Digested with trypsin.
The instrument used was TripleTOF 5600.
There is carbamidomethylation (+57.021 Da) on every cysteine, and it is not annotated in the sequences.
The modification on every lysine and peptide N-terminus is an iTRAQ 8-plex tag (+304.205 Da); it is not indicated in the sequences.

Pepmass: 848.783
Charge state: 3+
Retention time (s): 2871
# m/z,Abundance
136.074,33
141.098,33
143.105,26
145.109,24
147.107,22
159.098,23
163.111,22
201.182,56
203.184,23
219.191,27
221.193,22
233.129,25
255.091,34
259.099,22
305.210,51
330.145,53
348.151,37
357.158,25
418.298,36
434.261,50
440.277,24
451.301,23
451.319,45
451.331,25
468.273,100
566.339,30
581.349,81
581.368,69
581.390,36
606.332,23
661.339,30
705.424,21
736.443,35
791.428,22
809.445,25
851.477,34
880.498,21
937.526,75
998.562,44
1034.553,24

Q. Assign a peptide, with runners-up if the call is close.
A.
#1 YIPMQPYSYVFDGLDK	99%

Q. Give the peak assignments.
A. 136.074: imm(Y), 305.210: tag ion, 357.158: int(PMQ), 440.277: a1, 451.319: y1, 468.273: b1, 566.339: y2, 581.368: b2, 736.443: y4, 791.428: b4-H2O, 809.445: b4, 851.477: y5, 937.526: b5, 998.562: y6, 1034.553: b6